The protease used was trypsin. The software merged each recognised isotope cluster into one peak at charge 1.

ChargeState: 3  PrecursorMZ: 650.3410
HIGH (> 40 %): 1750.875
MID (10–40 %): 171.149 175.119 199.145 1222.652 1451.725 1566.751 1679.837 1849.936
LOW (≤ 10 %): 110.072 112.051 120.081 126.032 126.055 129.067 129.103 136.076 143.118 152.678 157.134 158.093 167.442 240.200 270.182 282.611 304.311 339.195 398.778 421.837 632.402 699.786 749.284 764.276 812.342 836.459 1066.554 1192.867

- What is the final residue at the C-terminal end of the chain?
  Arginine (R).

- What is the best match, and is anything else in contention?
  VVAIDNDRTESYLNAIR
Estimated probability: 99%
Competing matches: n/a

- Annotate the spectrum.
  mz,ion
1750.875,y(15)
171.149,a(2)
1679.837,y(14)
1451.725,y(12)
199.145,b(2)
1222.652,y(10)
1566.751,y(13)
175.119,y(1)
1849.936,y(16)
136.076,immonium Y
836.459,y(7)
270.182,b(3)
1066.554,y(9)
158.093,y(1)-NH3

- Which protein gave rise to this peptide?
  Piwi-like protein 1 (A0A913WYK3), residues 534 to 550.

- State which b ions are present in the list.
  b2 and b3.